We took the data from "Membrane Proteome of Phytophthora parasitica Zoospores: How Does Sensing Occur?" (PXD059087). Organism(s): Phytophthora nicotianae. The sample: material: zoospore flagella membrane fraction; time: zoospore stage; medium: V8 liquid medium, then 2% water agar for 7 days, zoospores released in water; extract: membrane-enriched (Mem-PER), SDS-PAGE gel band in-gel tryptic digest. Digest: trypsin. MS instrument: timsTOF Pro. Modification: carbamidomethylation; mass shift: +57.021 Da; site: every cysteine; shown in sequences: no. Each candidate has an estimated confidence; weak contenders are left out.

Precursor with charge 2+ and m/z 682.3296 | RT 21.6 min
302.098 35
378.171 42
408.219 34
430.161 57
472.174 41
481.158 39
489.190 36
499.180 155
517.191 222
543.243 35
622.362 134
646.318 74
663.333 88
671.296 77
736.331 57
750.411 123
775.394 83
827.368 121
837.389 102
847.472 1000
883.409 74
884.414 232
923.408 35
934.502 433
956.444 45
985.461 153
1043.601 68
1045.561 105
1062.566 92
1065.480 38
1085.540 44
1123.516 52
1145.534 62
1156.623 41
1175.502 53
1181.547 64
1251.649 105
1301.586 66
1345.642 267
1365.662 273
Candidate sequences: {"DGEQSPGATLNFK": 0.99}
Modified residues: none | Elemental formula: C58H90N16O22 | Calculated monoisotopic mass: 1362.6416 Da | Explained intensity: 48% | Bond coverage: 6 of 12 | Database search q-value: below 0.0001 | Protein's organism: Phytophthora nicotianae | Neutral mass: 1362.645 Da | Order taken from the database: D1-E3, G7-A8, T9-L10, N11-K13
Fragment matches:
b3	302.098
y3	408.219
b4	430.161
b5-H2O	499.180
b5	517.191
y5	622.362
y7	750.411
y8	847.472
y9	934.502
b10	956.444
y10	1062.566